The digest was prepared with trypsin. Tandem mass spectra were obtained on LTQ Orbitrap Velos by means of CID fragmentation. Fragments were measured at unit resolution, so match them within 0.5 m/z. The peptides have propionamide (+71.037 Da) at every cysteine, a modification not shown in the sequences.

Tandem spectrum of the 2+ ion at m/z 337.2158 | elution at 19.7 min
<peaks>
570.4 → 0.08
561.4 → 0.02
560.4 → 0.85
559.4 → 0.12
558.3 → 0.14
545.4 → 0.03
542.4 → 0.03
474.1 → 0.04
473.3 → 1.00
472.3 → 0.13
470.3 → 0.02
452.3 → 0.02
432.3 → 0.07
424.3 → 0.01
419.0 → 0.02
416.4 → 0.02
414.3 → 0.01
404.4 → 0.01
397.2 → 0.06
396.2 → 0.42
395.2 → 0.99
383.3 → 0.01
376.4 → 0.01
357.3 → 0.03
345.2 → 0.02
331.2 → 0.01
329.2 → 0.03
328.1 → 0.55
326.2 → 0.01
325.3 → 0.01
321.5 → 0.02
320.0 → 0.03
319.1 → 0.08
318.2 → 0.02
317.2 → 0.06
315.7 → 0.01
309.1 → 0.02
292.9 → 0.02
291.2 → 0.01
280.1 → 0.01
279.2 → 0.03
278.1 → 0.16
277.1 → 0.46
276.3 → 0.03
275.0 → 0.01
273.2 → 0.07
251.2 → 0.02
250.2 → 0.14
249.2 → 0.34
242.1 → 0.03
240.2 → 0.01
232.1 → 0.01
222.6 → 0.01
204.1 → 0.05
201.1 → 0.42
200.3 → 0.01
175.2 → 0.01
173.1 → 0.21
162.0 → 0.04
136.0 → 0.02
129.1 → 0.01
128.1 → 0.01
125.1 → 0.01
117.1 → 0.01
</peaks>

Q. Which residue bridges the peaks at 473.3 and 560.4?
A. A difference of 87.1 is observed; it matches serine (S), residue mass 87.0.

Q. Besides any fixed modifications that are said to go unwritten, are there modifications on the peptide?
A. No, none.

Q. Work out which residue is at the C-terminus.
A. It is lysine (K).

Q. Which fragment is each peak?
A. 204.1: y2 +GK, 317.2: y3 +L, 473.3: y5 +GV, 560.4: y6 +S, 201.1: b2 +IS, 357.3: b4 +GV, 542.4: y6-H2O, 173.1: a2, 328.1: precursor-H2O 2+, 561.4: y6 iso1

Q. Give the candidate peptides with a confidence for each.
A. ISGVLGK, probable

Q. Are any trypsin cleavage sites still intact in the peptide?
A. No missed cleavages.